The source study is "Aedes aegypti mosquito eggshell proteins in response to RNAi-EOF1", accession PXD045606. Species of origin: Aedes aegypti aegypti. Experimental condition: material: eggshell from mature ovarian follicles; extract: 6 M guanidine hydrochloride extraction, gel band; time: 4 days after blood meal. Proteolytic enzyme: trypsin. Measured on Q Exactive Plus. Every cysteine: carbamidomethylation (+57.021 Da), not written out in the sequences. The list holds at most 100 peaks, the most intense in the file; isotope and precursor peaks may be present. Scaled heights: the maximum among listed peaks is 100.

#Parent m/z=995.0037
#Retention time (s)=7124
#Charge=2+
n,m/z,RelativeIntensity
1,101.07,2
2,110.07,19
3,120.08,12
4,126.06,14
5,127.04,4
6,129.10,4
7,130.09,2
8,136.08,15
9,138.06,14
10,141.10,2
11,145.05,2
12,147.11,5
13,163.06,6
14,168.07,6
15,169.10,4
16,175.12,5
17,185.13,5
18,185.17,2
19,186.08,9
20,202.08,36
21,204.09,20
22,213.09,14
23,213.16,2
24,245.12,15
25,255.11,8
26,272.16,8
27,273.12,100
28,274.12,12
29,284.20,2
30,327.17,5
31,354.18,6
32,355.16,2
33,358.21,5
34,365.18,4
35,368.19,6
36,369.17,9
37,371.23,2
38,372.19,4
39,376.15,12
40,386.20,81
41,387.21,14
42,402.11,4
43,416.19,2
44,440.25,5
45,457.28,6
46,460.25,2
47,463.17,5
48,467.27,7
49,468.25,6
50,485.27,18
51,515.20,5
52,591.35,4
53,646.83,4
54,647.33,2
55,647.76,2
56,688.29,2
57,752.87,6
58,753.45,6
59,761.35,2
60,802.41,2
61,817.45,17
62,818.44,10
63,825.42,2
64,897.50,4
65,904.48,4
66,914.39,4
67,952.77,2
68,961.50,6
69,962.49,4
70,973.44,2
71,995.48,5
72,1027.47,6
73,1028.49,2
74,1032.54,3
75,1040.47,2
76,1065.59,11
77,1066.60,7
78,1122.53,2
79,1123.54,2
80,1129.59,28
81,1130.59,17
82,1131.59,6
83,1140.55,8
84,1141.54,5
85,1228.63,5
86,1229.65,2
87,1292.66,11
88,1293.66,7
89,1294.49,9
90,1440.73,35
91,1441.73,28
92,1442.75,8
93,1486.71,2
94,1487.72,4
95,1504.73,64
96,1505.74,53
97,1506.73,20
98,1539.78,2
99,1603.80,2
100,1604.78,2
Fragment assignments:
147.11 y(1)
365.18 y(3)
591.35 y(5)
817.45 y(7)
904.48 y(8)
961.50 y(9)
1032.54 y(10)
1129.59 y(11)
1292.66 y(12)
646.83 y(12)(2+)
1504.73 y(14)
752.87 y(14)(2+)
1603.80 y(15)
802.41 y(15)(2+)
202.08 b(2)
273.12 b(3)
386.20 b(4)
485.27 b(5)
129.10 y(1)-H2O
130.09 y(1)-NH3
753.45 y(7)-CH4SO
1065.59 y(11)-CH4SO
1440.73 y(14)-CH4SO
1486.71 y(14)-H2O
1487.72 y(14)-NH3
255.11 b(3)-H2O
368.19 b(4)-H2O
369.17 b(4)-NH3
467.27 b(5)-H2O
468.25 b(5)-NH3
245.12 a(3)
358.21 a(4)
457.28 a(5)
141.10 PA-CO internal
169.10 PA internal
185.13 AL internal
185.17 LV-CO internal
213.09 PD internal
213.16 LV internal
272.16 SAL internal
284.20 ALV internal
371.23 SALV internal
376.15 PDY internal
136.08 imm(Y)
274.12 b(3)+i
387.21 b(4)+i
647.33 y(12)(2+)+i
962.49 y(9)+i
1066.60 y(11)-CH4SO+i
1130.59 y(11)+i
1131.59 y(11)+2i
1293.66 y(12)+i
1441.73 y(14)-CH4SO+i
1442.75 y(14)-CH4SO+2i
1505.74 y(14)+i
1506.73 y(14)+2i
Peptide candidates:
1. NSALVPDYPAGSPELIM(+15.99)AK, near certain, 99%
Chemical formula: C88H141N21O29S | Theoretical neutral mass: 1987.9925 Da | Precursor error: +0.2 ppm | Matched intensity: 77% | Neutral mass: 1987.993 Da